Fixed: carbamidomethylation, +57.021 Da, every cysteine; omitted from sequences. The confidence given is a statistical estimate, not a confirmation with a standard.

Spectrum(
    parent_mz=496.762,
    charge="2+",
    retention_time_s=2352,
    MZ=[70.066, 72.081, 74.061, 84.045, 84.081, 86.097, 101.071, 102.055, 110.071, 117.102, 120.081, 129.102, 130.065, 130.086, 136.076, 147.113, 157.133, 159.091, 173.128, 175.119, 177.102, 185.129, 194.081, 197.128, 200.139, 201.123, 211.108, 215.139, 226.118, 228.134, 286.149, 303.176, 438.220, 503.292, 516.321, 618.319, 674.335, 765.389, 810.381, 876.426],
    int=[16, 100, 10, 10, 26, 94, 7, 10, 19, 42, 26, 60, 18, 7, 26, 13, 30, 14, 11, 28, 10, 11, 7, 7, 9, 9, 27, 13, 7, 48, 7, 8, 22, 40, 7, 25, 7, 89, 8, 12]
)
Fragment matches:
175.119 → y(1) +R
303.176 → y(2) +Q
503.292 → y(4) +SL
618.319 → y(5) +D
765.389 → y(6) +F
228.134 → b(2) +VQ
286.149 → y(2)-NH3
876.426 → y(7)-NH3
438.220 → y(7)-H2O++
211.108 → b(2)-NH3
200.139 → a(2)
173.128 → internal SL-CO
201.123 → internal SL
72.081 → immonium V
84.045 → immonium Q-NH3
86.097 → immonium L/I
101.071 → immonium Q
120.081 → immonium F
Likeliest peptide: VQFDSLQR (confidence 0.99)
Chemical formula: C43H69N13O14
Explained intensity: 61%
Backbone bonds with an ion: 5 of 7
Neutral mass: 991.509 Da
Stretches of unproven order: V1-Q2, S5-L6

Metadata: The sample under study is from Nasonia vitripennis. The digesting enzyme was trypsin. The mass spectrometer used for acquisition was Q Exactive HF.